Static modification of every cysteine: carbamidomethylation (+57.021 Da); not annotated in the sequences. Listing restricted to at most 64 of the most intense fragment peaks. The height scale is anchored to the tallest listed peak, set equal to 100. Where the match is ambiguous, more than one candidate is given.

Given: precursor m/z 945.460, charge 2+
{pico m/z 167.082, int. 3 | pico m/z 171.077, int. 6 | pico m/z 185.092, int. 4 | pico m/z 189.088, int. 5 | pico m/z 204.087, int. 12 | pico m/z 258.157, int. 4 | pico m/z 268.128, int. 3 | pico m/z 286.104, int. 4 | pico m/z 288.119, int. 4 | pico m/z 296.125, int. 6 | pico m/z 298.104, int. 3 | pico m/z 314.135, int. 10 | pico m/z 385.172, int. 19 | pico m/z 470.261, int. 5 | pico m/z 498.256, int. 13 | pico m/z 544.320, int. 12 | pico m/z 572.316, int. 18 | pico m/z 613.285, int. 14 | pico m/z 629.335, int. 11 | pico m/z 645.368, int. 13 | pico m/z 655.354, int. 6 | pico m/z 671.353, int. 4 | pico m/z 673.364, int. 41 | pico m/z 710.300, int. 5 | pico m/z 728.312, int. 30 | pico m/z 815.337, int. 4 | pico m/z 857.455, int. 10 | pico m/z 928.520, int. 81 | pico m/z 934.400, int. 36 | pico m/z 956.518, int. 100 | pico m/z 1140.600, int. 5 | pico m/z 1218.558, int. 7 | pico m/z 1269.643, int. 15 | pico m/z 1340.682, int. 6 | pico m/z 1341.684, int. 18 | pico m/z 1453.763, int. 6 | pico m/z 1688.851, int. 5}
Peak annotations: 167.08 (int PS-H2O) | 185.09 (int PS) | 189.09 (y2-H2O) | 258.16 (b2) | 288.12 (int SEA) | 296.13 (int PSE-H2O) | 314.14 (int PSE) | 385.17 (int PSEA) | 498.26 (int PSEAL) | 544.32 (a5) | 572.32 (b5) | 613.29 (int PSEALD) | 645.37 (a6) | 655.35 (b6-H2O) | 673.36 (b6) | 857.46 (b8) | 928.52 (a9) | 934.40 (y9) | 956.52 (b9) | 1140.60 (b11) | 1269.64 (b12) | 1340.68 (b13) | 1453.76 (b14)
Suggested sequence: TRSQVTPSVPSEALDDST (high, 99%)
Modified residues: none; Molecular formula: C77H128N22O33; Theoretical neutral mass: 1888.9014 Da; Precursor neutral mass: 1888.905 Da

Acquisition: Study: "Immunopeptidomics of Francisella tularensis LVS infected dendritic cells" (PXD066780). Protease: none. Mass spectrometer: Q Exactive.